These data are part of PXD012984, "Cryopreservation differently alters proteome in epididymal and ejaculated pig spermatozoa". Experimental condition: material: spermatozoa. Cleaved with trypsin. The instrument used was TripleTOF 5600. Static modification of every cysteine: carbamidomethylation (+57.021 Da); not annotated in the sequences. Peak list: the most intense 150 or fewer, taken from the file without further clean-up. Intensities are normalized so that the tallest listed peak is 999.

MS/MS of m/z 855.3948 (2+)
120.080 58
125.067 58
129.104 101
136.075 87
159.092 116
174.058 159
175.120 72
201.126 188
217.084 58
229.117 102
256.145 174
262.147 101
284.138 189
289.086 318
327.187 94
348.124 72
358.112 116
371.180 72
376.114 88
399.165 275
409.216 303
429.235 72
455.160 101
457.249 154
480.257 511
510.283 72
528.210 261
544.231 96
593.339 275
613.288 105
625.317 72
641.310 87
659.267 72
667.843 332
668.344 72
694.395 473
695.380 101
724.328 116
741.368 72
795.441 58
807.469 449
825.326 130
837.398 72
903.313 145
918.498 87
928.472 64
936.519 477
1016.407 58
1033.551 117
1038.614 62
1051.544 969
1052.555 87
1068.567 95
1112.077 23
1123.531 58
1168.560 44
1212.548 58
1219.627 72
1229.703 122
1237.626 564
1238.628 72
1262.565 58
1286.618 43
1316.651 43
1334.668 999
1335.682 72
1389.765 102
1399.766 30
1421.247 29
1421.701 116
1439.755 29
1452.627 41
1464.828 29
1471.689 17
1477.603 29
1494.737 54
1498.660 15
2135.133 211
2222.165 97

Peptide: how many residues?
The peptide is 14 residues long.

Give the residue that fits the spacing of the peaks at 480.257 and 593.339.
A residue mass of 113.084, that of leucine or isoleucine (L/I), matches the observed gap of 113.082.

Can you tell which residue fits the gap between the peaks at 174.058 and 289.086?
The residue matching the gap of 115.028 is aspartate (D), residue mass 115.027.

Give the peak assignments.
175.120 is y1 +R; 262.147 is y2 +S; 409.216 is y3 +F; 480.257 is y4 +A; 593.339 is y5 +L; 694.395 is y6 +T; 807.469 is y7 +L; 936.519 is y8 +E; 1051.544 is y9 +D; 1237.626 is y10 +W; 1334.668 is y11 +P; 667.843 is y11++; 1421.701 is y12 +S; 174.058 is b1 +[Acetyl]-M; 289.086 is b2 +D; 376.114 is b3 +S; 903.313 is b7; 1016.407 is b8 +L; 918.498 is y8-H2O; 1033.551 is y9-H2O; 1219.627 is y10-H2O; 1316.651 is y11-H2O; 358.112 is b3-H2O; 455.160 is b4-H2O; 1212.548 is b10-H2O; 348.124 is a3; 256.145 is internal PW-CO; 284.138 is internal PW; 399.165 is internal PWD; 528.210 is internal PWDE; 120.080 is imm. F; 159.092 is imm. W; 668.344 is y11++ iso1; 1052.555 is y9 iso1; 1238.628 is y10 iso1; 1335.682 is y11 iso1

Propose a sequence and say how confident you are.
[Acetyl]-MDSPWDELTLAFSR (confidence 99%)

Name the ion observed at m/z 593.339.
m/z 593.339, ion y5, the last 5 residues (LAFSR), charge 1+.

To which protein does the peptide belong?
Transmembrane protein 38B (TMEM38B, A0A8D0HL24), residues 1 to 14.